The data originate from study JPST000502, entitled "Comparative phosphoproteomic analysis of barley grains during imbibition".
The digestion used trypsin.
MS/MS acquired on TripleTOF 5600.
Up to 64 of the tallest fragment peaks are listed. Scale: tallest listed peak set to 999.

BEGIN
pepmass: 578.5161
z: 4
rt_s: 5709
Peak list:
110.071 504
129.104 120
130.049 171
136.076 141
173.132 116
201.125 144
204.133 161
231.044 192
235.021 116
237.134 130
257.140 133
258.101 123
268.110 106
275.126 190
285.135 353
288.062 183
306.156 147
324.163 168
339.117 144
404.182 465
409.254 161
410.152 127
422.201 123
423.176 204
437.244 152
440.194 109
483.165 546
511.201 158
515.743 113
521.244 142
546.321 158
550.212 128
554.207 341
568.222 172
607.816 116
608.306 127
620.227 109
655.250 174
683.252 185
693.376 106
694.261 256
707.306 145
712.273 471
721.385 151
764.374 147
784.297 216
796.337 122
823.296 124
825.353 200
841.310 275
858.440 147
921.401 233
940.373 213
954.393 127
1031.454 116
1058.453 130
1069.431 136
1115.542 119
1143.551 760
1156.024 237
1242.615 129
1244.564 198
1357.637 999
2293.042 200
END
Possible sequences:
  ISVHHFHGNNVDLGTAC(+305.07)GK	90%
Mods: glutathionylation on C17
Formula: C96H147N31O32S2
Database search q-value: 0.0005
Marked peaks: {"110.071": "imm H", "129.104": "y1-H2O", "201.125": "b2", "204.133": "y2", "409.254": "a4", "423.176": "int. HGNN", "437.244": "b4", "683.252": "y4", "721.385": "b6", "764.374": "b14 2+", "784.297": "y5", "823.296": "y6-H2O", "841.310": "y6", "858.440": "b7", "954.393": "y7", "1069.431": "y8", "1143.551": "b10", "1156.024": "parent 2+", "1242.615": "b11", "1357.637": "b12"}